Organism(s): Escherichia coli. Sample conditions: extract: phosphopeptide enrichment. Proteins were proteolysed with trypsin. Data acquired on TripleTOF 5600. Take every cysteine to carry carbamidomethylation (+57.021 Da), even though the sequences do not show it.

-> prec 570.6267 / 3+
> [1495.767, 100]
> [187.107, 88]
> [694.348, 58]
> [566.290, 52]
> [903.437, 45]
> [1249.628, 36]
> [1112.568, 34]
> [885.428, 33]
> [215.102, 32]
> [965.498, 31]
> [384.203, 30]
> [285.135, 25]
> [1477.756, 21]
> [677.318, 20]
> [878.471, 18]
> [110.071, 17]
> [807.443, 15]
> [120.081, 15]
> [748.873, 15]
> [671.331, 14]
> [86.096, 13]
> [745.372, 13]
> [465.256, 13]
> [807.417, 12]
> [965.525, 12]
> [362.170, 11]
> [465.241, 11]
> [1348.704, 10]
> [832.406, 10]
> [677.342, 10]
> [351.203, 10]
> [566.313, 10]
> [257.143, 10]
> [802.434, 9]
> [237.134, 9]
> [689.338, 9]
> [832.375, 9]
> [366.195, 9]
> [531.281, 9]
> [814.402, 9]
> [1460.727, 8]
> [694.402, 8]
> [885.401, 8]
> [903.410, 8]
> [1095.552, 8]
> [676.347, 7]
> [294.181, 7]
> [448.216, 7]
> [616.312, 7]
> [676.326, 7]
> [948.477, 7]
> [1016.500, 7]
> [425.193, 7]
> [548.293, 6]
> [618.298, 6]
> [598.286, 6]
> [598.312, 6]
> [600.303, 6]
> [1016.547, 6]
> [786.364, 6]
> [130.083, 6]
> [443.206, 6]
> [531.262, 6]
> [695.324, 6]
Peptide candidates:
  DVFVHFSAIQTNGFK (0.99)
Modifications: none
Elemental formula: C80H116N20O22
Bonds covered: 12 of 14
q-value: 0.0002
Protein: Cold shock-like protein CspE (cspE, P0A974)
Position in protein: 28-42
Protein's organism: Escherichia coli
Observed mass: 1708.858 Da
Stretches of unproven order: D1-V2, F14-K15
Assignments: {"86.096": "Imm-L/I", "110.071": "Imm-H", "120.081": "Imm-F", "187.107": "a2", "215.102": "b2", "237.134": "int(VH)", "285.135": "int(HF)", "294.181": "y2", "351.203": "y3", "362.170": "b3", "384.203": "int(FVH)", "443.206": "int(HFSA)", "448.216": "y4-17", "465.241": "y4", "548.293": "y5-18", "566.290": "y5", "616.312": "y11-18^2", "671.331": "b12-18^2", "676.347": "y6-18", "677.318": "y6-17", "694.348": "y6", "745.372": "b6", "807.443": "y7", "814.402": "b7-18", "832.406": "b7", "878.471": "y8", "885.428": "b8-18", "903.437": "b8", "948.477": "y9-17", "965.498": "y9", "1095.552": "y10-17", "1112.568": "y10", "1249.628": "y11", "1348.704": "y12", "1477.756": "y13-18", "1495.767": "y13"}